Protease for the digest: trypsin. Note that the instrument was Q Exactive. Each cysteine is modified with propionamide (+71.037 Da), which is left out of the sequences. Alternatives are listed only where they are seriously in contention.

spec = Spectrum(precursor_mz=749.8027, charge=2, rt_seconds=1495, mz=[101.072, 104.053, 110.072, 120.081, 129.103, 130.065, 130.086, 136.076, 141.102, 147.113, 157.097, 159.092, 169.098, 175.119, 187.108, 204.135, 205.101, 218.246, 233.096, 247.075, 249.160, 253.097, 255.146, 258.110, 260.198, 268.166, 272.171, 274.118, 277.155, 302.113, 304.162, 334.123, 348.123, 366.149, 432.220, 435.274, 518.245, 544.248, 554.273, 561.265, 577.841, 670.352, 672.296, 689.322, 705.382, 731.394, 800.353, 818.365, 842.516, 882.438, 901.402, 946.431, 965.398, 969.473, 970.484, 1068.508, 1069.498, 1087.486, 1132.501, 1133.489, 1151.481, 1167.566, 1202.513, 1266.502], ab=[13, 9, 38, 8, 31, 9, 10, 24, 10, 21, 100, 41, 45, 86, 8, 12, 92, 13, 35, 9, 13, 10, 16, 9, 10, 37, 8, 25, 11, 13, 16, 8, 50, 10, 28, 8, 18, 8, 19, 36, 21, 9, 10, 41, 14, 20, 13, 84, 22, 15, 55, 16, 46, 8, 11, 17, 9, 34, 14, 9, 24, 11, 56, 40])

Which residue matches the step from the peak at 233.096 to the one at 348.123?
With a residue mass of 115.027, aspartate (D) matches the gap of 115.027.

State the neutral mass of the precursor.
Neutral mass: 1497.591 Da; formula: (m/z − 1.00728) × 2.

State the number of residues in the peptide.
A total of 11 residues.

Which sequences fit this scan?
* TMDWM(ox)EQEQER: 99%

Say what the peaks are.
205.101 a2, 175.119 y1, 818.365 y6, 1202.513 y9-CH4SO, 901.402 y7-CH4SO, 348.123 b3, 965.398 y7, 159.092 imm W, 689.322 y5, 1266.502 y9, 561.265 y4, 233.096 b2, 1087.486 y8-CH4SO, 432.220 y3, 274.118 internal-DW-CO, 1151.481 y8, 304.162 y2, 302.113 internal-DW, 800.353 y6-H2O, 101.072 imm Q, 672.296 y5-NH3, 247.075 internal-MD, 104.053 imm M, 258.110 internal-EQ, 334.123 internal-WM(ox)

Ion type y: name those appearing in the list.
y1, y2, y3, y4, y5, y6, y7, y8 and y9.